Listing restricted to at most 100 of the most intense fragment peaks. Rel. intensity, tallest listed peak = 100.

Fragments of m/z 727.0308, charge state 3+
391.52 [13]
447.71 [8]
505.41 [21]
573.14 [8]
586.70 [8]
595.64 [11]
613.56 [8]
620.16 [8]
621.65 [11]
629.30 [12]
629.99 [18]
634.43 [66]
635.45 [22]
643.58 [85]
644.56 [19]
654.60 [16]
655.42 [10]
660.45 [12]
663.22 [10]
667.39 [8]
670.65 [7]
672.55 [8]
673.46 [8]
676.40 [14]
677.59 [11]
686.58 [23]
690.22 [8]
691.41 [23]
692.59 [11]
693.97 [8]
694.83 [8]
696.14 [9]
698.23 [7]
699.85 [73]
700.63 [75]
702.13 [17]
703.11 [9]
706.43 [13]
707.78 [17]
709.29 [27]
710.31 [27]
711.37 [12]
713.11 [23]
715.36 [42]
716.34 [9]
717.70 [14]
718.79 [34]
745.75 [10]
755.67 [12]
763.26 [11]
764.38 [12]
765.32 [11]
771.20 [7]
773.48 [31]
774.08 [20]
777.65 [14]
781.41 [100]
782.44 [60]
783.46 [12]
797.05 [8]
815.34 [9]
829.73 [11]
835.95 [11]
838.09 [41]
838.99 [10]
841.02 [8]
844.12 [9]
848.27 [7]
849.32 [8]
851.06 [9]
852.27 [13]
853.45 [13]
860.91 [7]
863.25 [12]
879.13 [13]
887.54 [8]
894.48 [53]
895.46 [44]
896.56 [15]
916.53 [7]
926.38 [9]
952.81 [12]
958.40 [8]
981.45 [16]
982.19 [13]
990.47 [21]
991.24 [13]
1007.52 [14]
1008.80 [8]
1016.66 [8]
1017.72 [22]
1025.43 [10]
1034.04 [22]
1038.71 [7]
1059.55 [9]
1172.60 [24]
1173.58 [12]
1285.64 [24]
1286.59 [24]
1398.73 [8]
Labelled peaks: 505.41 -> y4; 634.43 -> y5; 781.41 -> y6; 894.48 -> y7; 447.71 -> y7(2+); 1007.52 -> y8; 771.20 -> y13(2+); 926.38 -> y15(2+); 1059.55 -> b9; 1172.60 -> b10; 1285.64 -> b11; 643.58 -> b11(2+); 1398.73 -> b12; 699.85 -> b12(2+); 773.48 -> b13(2+); 838.09 -> b14(2+); 764.38 -> y6-17 or b13-18(2+); 990.47 -> y16(2+) or y8-17; 635.45 -> y5 M+1; 782.44 -> y6 M+1; 1173.58 -> b10 M+1
Leading candidate: ISQFYHPDALLIFEDDQK
Posterior probability: 99%
Next best: nothing close
Molecular formula: C101H147N23O31
Calculated monoisotopic mass: 2178.0633 Da
Explained intensity: 39%
Cleavages seen: 8 of 17
Measured neutral mass: 2178.071 Da
Order taken from the database: I1-Q3, F4-Y5, H6-A9, D15-K18

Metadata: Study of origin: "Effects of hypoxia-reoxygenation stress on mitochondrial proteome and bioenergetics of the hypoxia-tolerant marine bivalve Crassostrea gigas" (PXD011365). The material is from Magallana gigas. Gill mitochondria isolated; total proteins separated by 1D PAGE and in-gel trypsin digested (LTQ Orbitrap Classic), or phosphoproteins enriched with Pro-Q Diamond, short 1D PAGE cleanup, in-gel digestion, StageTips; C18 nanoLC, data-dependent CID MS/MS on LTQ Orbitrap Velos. Conditions of this sample: material: gill mitochondria. Digestion was done with trypsin. Method used for fragmentation: CID. Fragment masses are of low resolution, good to about 0.5 m/z.